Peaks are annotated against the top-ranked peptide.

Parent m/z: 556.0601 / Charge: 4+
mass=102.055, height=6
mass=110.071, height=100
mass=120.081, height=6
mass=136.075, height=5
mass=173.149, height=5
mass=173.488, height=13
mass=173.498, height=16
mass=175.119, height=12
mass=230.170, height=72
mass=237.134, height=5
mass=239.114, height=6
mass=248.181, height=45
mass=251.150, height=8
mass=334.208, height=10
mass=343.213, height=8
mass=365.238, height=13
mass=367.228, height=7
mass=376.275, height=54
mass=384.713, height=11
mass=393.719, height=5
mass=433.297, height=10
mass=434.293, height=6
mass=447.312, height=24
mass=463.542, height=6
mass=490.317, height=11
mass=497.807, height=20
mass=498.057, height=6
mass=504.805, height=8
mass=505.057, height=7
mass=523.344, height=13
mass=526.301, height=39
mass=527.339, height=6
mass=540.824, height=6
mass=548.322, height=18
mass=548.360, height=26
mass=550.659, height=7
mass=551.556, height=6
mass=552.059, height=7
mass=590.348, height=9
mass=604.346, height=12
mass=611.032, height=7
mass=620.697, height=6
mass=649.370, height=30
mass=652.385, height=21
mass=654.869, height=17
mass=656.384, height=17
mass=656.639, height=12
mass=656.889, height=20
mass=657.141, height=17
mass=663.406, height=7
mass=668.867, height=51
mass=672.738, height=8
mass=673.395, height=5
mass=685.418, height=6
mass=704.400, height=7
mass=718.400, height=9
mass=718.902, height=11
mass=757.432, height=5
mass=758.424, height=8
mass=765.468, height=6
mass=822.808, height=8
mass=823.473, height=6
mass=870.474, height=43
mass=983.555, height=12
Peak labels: y1 376.275, y3 548.322, y4 649.370, y5^2+ 393.719, b4^2+ 526.301, b6^2+ 604.346, b7^2+ 668.867, b8^2+ 718.400, y5-H2O^2+ 384.713, precursor-H2O^4+ 551.556, immonium E 102.055, immonium H 110.071, immonium Y 136.075, intact tag 230.170, b8^2+ 13C 718.902
Matches:
  [TMT6plex]-WYK[TMT6plex]DGVEVHTGDK[TMT6plex] [0.99]
Modified residues: a TMT 6/10/11-plex tag on the N-terminus, a TMT 6/10/11-plex tag on K3 and a TMT 6/10/11-plex tag on K13 | Elemental formula: C93[13C]12H160N21[15N]3O28 | Calculated mass: 2220.2148 Da | Mass error: -1.6 ppm | Intensity explained: 43% | Bond coverage: 7 of 12 | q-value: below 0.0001 | Precursor neutral mass: 2220.211 Da | Residues the ladder does not order: W1-D4, G5-V6, G11-D12

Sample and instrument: In terms of species, the sample is from Sus scrofa domesticus. Conditions of this sample: strain: Large White; material: myocardial tissue. Peptides were produced with trypsin as the protease. Spectra were recorded on Orbitrap Fusion using HCD fragmentation.